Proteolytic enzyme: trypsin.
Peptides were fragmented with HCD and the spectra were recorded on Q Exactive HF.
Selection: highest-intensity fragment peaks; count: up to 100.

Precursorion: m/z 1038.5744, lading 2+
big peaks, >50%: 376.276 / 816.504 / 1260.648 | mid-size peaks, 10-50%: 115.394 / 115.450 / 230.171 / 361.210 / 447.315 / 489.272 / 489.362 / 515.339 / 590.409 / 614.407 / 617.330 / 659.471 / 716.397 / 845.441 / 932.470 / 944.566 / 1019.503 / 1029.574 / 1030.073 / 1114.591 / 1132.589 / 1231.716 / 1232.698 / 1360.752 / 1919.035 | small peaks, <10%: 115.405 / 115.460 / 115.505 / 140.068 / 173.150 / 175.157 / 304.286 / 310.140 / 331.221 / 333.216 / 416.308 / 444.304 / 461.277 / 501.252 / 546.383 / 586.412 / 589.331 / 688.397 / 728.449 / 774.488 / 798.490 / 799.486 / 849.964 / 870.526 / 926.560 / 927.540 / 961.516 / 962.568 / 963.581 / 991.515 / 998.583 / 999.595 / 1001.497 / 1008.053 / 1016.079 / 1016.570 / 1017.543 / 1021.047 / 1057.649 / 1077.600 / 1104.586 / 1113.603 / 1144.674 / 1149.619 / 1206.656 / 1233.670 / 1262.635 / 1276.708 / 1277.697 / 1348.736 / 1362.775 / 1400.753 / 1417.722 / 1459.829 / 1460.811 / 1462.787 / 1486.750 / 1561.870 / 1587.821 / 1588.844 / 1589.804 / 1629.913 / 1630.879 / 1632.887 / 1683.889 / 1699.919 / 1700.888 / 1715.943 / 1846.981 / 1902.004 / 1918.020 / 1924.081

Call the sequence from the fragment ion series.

The precursor at m/z 1038.5744, charge 2+, has a neutral mass of 2075.134 Da.

From a start of water plus a proton (19.018), the y ions read from the C-terminal end:
y1 376.276: +357.258 = K(+229.16)
y2 489.362: +113.086 = L/I
y3 590.409: +101.047 = T
y5 816.504: +226.095 = a gap (could be E + P, in either order)
y6 944.566: +128.062 = Q
y7 1057.649: +113.083 = L/I
y8 1144.674: +87.025 = S
y9 1231.716: +87.042 = S
y10 1360.752: +129.036 = E
y11 1459.829: +99.077 = V
y13 1715.943: +256.114 = a mass that would fit Q + Q
The last y ion falls 360.20 short of MH+, which corresponds to M with the terminal +229.16

The b ions, taken from the N-terminus, build up from a proton (1.007):
b1 361.210: +360.203 = M with the terminal +229.16
b2 489.272: +128.062 = Q
b3 617.330: +128.058 = Q
b4 716.397: +99.067 = V
b5 845.441: +129.044 = E
b6 932.470: +87.029 = S
b7 1019.503: +87.033 = S
b8 1132.589: +113.086 = L/I
b9 1260.648: +128.059 = Q
b11 1486.750: +226.102 = a gap (could be E + P, in either order)
b13 1700.888: +214.138 = a gap (could be L/I + T, in either order)
How far from the last b ion to MH+ minus water? 357.24 = K(+229.16)

These singly charged ions give only part of the sequence: [TMT6plex]-MQQVESSLQ<226.102>TLK[TMT6plex]. Any L could be I.

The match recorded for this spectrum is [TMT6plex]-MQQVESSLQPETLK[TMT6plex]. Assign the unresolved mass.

PE weighs 226.095, for the gap of 226.102.
Its calculated mass is 2075.134 Da, and the precursor gives 2075.134.

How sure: secure, 99%
Interpreted peaks: {"230.171": "tag ion", "333.216": "a1+", "361.210": "b1+", "376.276": "y1+", "461.277": "a2+", "489.272": "b2+", "489.362": "y2+", "589.331": "a3+", "590.409": "y3+", "617.330": "b3+", "716.397": "b4+", "798.490": "y5-H2O+", "799.486": "y5-NH3+", "816.504": "y5+", "845.441": "b5+", "849.964": "y13-NH3++", "926.560": "y6-H2O+", "927.540": "y6-NH3+", "932.470": "b6+", "944.566": "y6+", "991.515": "a7+", "1001.497": "b7-H2O+", "1019.503": "b7+", "1029.574": "prec-H2O++", "1030.073": "prec-NH3++", "1057.649": "y7+", "1114.591": "b8-H2O+", "1132.589": "b8+", "1144.674": "y8+", "1231.716": "y9+", "1260.648": "b9+", "1360.752": "y10+", "1459.829": "y11+", "1486.750": "b11+", "1700.888": "b13+", "1715.943": "y13+"}